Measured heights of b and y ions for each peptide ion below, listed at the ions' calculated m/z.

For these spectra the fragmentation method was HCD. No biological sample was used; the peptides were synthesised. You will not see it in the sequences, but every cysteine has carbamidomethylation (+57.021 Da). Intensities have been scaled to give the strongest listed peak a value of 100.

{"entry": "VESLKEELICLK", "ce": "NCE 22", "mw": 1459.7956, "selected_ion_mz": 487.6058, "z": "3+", "peak_mz": [616.8496, 681.3708, 229.1183, 516.7916, 533.3116, 420.2275, 573.3336, 646.3956, 904.4808, 775.4382, 815.4146], "relInt": [100, 40, 20, 5, 5, 3, 3, 2, 2, 1, 1], "ann": ["y10^2", "y11^2", "b2", "y8^2", "y4", "y3", "y9^2", "y5", "y7", "y6", "b7"]}

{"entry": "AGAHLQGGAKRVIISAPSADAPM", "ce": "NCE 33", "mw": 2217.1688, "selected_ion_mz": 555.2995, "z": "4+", "peak_mz": [247.1111, 765.9468, 951.0212, 634.3499, 686.9122, 730.4282, 450.2459, 337.1619, 510.9669, 572.3286, 630.3702, 543.3179, 857.9892, 578.3045, 318.1482, 893.5078, 150.0583, 573.8282, 596.0076, 524.2939, 658.0289], "relInt": [100, 47, 14, 13, 8, 8, 7, 6, 6, 6, 6, 5, 5, 4, 3, 3, 2, 2, 2, 1, 1], "ann": ["y2", "b16^2", "b20^2", "b20^3", "b14^2", "b15^2", "b5", "b4", "b16^3", "b18^3", "b13^2", "b17^3", "b18^2", "b6", "y3", "b19^2", "y1", "b12^2", "b19^3", "b11^2", "b21^3"]}

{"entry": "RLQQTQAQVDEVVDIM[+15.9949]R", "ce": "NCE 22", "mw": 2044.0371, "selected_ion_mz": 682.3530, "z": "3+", "peak_mz": [649.3338, 527.2936, 477.7594, 550.2654, 992.4717, 748.4022, 413.7301, 698.8626, 954.5115, 755.4158, 584.8071, 826.4530, 1091.5402, 877.4448, 526.3096, 378.2116, 435.2384, 1053.5800, 322.1544, 398.2510, 627.3573, 546.2737, 610.3030, 175.1190, 314.1823, 374.7047, 496.7395, 1297.6495, 270.1924, 325.1705, 645.8215, 805.9103, 1168.6069, 1219.5988, 439.2260, 1290.6359], "relInt": [100, 40, 32, 32, 30, 24, 23, 23, 17, 16, 13, 11, 11, 10, 9, 8, 8, 7, 6, 6, 6, 5, 4, 3, 3, 3, 3, 3, 2, 2, 2, 2, 2, 2, 1, 1], "ann": ["y5", "b9^2", "b8^2", "y4", "y8", "y6", "b7^2", "b12^2", "b8", "b6", "b10^2", "b7", "y9", "y7", "b4", "b6^2", "y3", "b9", "y2", "b3", "b5", "y9^2", "y10^2", "y1", "b5^2", "y6^2", "y8^2", "b11", "b2", "y5^2", "y11^2", "b14^2", "b10", "y10", "y7^2", "y11"]}

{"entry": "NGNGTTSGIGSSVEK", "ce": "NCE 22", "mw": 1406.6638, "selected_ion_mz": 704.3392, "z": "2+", "peak_mz": [606.3093, 964.4946, 863.4469, 1122.5637, 776.4149, 618.8069, 1065.5422, 647.3177, 286.1146, 276.1554, 343.1360, 462.2558, 719.3934, 802.3690, 172.0717, 444.1837, 549.2878, 147.1128, 1261.5656, 1236.6067, 375.2238, 545.2314, 946.4225, 1132.5229, 632.2634, 561.7855, 859.3904, 689.2849, 1033.4545, 1293.6281], "relInt": [100, 81, 71, 63, 57, 27, 26, 24, 18, 17, 17, 16, 16, 16, 15, 14, 14, 12, 10, 7, 6, 6, 5, 5, 4, 3, 3, 2, 2, 2], "ann": ["y6", "y10", "y9", "y12", "y8", "y13^2", "y11", "y14^2", "b3", "y2", "b4", "y4", "y7", "b9", "b2", "b5", "y5", "y1", "b14", "y13", "y3", "b6", "b11", "b13", "b7", "y12^2", "b10", "b8", "b12", "y14"]}

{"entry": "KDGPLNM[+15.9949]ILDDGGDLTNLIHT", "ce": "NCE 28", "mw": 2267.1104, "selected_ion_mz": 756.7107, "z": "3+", "peak_mz": [698.3832, 386.6866, 257.1244, 885.4499, 772.3658, 1270.5909, 597.3355, 811.4672, 1040.5371, 998.5339, 729.3325, 983.5156, 625.3304, 511.2875, 370.2085, 1113.5609, 443.2286, 1155.5641, 483.2926, 557.2841, 120.0655, 949.9619, 244.1292, 836.3984, 643.3083, 1383.6750, 1228.5878, 301.1506, 499.7706, 614.7975, 313.1689, 671.8190], "relInt": [100, 82, 77, 71, 54, 47, 45, 37, 32, 30, 29, 27, 25, 22, 20, 19, 18, 17, 16, 15, 14, 11, 10, 10, 9, 9, 8, 7, 7, 7, 6, 6], "ann": ["y6", "b7^2", "y2", "b8", "b7", "y12", "y5", "y7", "y10", "b9", "b14^2", "y9", "b6", "b5", "y3", "b10", "b8^2", "y11", "y4", "b10^2", "y1", "b18^2", "b2", "b16^2", "b12^2", "y13", "b11", "b3", "b9^2", "b11^2", "b6^2", "b13^2"]}

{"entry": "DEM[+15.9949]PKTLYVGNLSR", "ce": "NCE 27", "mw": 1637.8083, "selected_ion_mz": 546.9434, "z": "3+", "peak_mz": [546.2994, 645.3679, 831.3917, 994.4550, 489.2780, 624.3589, 697.8766, 323.1876, 808.4312, 392.1122, 245.0768, 262.1510, 375.2350, 497.7311, 718.3076, 175.1190, 404.7192, 575.8326, 273.6534, 416.1995, 1022.5629], "relInt": [100, 26, 20, 20, 14, 10, 10, 7, 7, 6, 5, 5, 5, 5, 4, 2, 2, 2, 1, 1, 1], "ann": ["y5", "y6", "b7", "b8", "y4", "y11^2", "y12^2", "y6^2", "y7", "b3", "b2", "y2", "y3", "b8^2", "b6", "y1", "y7^2", "y10^2", "y5^2", "b7^2", "y9"]}

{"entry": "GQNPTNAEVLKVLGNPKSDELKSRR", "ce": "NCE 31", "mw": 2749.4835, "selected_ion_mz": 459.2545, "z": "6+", "peak_mz": [186.0873, 750.4181, 495.7700, 693.8760, 799.9523, 576.3356, 608.3439, 533.6373, 559.8174, 405.8983, 500.6145, 614.0303, 300.1302, 394.7405, 175.1190, 690.0673, 330.2192, 647.0531, 462.9198, 863.9998, 713.7463, 397.1830, 665.3653, 418.2521, 443.9126, 788.4737, 920.5418, 273.6772, 452.2540, 751.7606, 546.3470, 711.3910, 331.2201, 498.2307, 220.4819], "relInt": [100, 77, 74, 74, 74, 67, 67, 60, 51, 46, 44, 35, 34, 34, 29, 26, 25, 22, 20, 19, 12, 11, 9, 7, 7, 7, 7, 5, 4, 4, 3, 3, 2, 2, 1], "ann": ["b2", "y13^2", "y8^2", "y12^2", "y14^2", "y15^3", "y10^2", "y14^3", "y9^2", "y10^3", "y13^3", "y16^3", "b3", "y6^2", "y1", "y18^3", "y5^2", "y17^3", "y12^3", "y15^2", "y19^3", "b4", "y11^2", "y3", "y11^3", "y6", "y16^2", "y4^2", "y7^2", "y20^3", "y4", "b14^2", "y2", "b5", "y5^3"]}

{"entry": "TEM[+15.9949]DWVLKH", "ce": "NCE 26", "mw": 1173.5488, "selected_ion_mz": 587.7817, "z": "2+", "peak_mz": [156.0768, 472.7366, 944.4658, 231.0975, 682.4035, 284.1717, 397.2558, 797.4304, 537.2579, 493.1599, 778.3076, 496.3242, 679.2392, 891.3917, 378.1329, 1019.4866, 1073.5084], "relInt": [100, 57, 39, 36, 24, 22, 22, 22, 21, 19, 17, 15, 11, 11, 8, 7, 2], "ann": ["y1", "y7^2", "y7", "b2", "y5", "y2", "y3", "y6", "y8^2", "b4", "b6", "y4", "b5", "b7", "b3", "b8", "y8"]}

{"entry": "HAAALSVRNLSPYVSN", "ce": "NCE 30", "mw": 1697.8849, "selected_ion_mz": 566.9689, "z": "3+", "peak_mz": [690.8727, 560.8147, 220.0928, 133.0608, 209.1033, 740.4070, 609.3411, 517.2987, 1120.6222, 351.1775, 783.9230, 460.7567, 464.2616, 280.1404, 579.2773, 319.1612, 1033.5901, 1380.7383], "relInt": [100, 82, 75, 73, 40, 25, 21, 18, 15, 12, 10, 8, 8, 7, 6, 5, 4, 4], "ann": ["b13^2", "b11^2", "y2", "y1", "b2", "b14^2", "b12^2", "b10^2", "b11", "b4", "b15^2", "b9^2", "b5", "b3", "y5", "y3", "b10", "b13"]}

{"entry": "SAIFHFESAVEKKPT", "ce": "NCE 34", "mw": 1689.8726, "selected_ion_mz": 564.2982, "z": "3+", "peak_mz": [217.1183, 159.0764, 345.2133, 636.8328, 710.3670, 602.3508, 272.1605, 832.3988, 351.2133, 473.3082, 556.2878, 568.3033, 766.9090, 990.4680, 701.4192, 1135.5994, 430.2478, 703.3562, 859.4883, 988.5309, 386.7318, 1089.5364, 120.0655, 802.4276, 301.6790, 416.7030, 419.2289, 460.2191, 494.7691, 737.8881, 1218.5790], "relInt": [100, 37, 26, 25, 23, 19, 17, 16, 15, 15, 11, 10, 9, 9, 8, 8, 7, 7, 5, 5, 4, 4, 3, 3, 2, 2, 2, 2, 2, 2, 1], "ann": ["y2", "b2", "y3", "y11^2", "y12^2", "y5", "b3", "b7", "y6^2", "y4", "b5", "y10^2", "y13^2", "b9", "y6", "y10", "y8^2", "b6", "y8", "y9", "y7^2", "b10", "y1", "y14^2", "y5^2", "b7^2", "b4", "b8^2", "y9^2", "b13^2", "b11"]}

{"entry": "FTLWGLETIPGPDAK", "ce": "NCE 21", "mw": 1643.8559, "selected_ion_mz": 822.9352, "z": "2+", "peak_mz": [584.3038, 1097.5837, 927.4782, 1061.5667, 798.4356, 1283.6631, 642.3351, 698.8772, 548.2867, 697.3879, 1040.5623, 718.3923, 847.4349, 948.4825, 362.2074, 605.3082, 249.1234, 487.2511, 1396.7471, 218.1499, 430.2296, 549.2955, 147.1128, 749.4010], "relInt": [100, 37, 20, 15, 14, 14, 13, 12, 10, 10, 8, 7, 7, 7, 6, 5, 4, 3, 3, 2, 2, 2, 1, 1], "ann": ["y6", "y11", "y9", "b9", "y8", "y12", "y12^2", "y13^2", "b4", "y7", "y10", "b6", "b7", "b8", "b3", "b5", "b2", "y5", "y13", "y2", "y4", "y11^2", "y1", "y14^2"]}

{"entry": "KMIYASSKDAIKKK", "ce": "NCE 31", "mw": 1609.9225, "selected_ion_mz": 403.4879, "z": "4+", "peak_mz": [502.8086, 538.3271, 619.8588, 373.2268, 147.1128, 536.2901, 459.2926, 275.2078, 702.4509, 403.3027, 415.7766, 294.2156, 607.3272, 587.4239, 335.5415, 694.3593, 260.1427, 676.4008, 516.3868, 451.2697, 512.7603, 830.5458, 306.5308, 351.7291, 359.2205, 403.5497, 488.9463, 494.9498, 548.2788, 917.5778, 1004.6099, 413.5750], "relInt": [100, 69, 69, 56, 53, 51, 42, 36, 33, 31, 20, 18, 18, 16, 13, 13, 11, 11, 9, 7, 7, 7, 4, 4, 4, 4, 4, 4, 4, 4, 4, 2], "ann": ["y9^2", "y10^2", "y11^2", "b3", "y1", "b4", "y8^2", "y2", "y6", "y3", "y7^2", "y5^2", "b5", "y5", "y9^3", "b6", "b2", "y12^2", "y4", "y12^3", "b9^2", "y7", "y8^3", "y6^2", "y10^3", "b11^3", "b13^3", "y13^3", "b10^2", "y8", "y9", "y11^3"]}

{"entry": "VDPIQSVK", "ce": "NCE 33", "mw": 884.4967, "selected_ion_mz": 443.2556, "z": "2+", "peak_mz": [671.4086, 336.2080, 461.2718, 574.3559, 147.1128, 215.1026, 333.2133, 786.4356, 246.1812, 393.7214, 425.2395], "relInt": [100, 99, 43, 41, 33, 33, 18, 16, 5, 3, 3], "ann": ["y6", "y6^2", "y4", "y5", "y1", "b2", "y3", "y7", "y2", "y7^2", "b4"]}